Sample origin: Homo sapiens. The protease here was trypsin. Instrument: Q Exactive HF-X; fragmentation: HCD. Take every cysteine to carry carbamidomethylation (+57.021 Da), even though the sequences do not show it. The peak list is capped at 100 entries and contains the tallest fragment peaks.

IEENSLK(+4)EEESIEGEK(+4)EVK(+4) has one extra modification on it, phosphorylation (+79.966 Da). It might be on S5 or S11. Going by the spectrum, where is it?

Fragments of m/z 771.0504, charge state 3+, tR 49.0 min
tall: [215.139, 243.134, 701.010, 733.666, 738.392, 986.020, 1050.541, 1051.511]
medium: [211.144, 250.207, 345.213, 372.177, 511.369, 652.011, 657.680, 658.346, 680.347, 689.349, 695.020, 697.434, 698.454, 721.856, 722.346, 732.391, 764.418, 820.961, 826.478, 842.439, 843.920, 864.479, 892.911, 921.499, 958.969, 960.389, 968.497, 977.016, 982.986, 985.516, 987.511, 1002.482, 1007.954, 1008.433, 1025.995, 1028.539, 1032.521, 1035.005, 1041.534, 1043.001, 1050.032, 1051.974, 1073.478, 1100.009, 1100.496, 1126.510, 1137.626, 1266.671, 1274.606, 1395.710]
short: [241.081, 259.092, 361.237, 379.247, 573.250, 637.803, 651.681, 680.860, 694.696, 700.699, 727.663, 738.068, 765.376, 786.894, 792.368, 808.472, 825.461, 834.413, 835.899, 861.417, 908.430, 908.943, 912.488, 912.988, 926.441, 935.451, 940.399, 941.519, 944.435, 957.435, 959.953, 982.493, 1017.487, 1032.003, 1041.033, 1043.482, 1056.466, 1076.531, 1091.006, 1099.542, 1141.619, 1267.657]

IEENSLK(+4)EEES(ph)IEGEK(+4)EVK(+4), modified at S11. Judged by b5 at 573.250 and b9 at 1076.531, the fit is to S11 and not to S5.

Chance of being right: 99%
What each peak is: a2 215.139, internal EE-18 241.081, b2 243.134, y2 250.207, internal EE 259.092, y3-18 361.237, b3 372.177, y3 379.247, y4 511.369, b5 573.250, b11-98(2+) 637.803, y6 697.434, prec-98(3+) 738.392, y13-98(2+) 764.418, prec-17(3+) 765.376, y7-18 808.472, y14-98(2+) 820.961, y7 826.478, y15-98(2+) 864.479, y16-98(2+) 921.499, b17-98(2+) 982.493, y17-98(2+) 986.020, y17-18(2+) 1025.995, b18-98(2+) 1032.003, y17(2+) 1035.005, y18-98(2+) 1050.541, b9 1076.531, y18-17(2+) 1091.006, y18(2+) 1099.542, y10-98 1137.626, y11-98 1266.671, b11-98 1274.606, y12-98 1395.710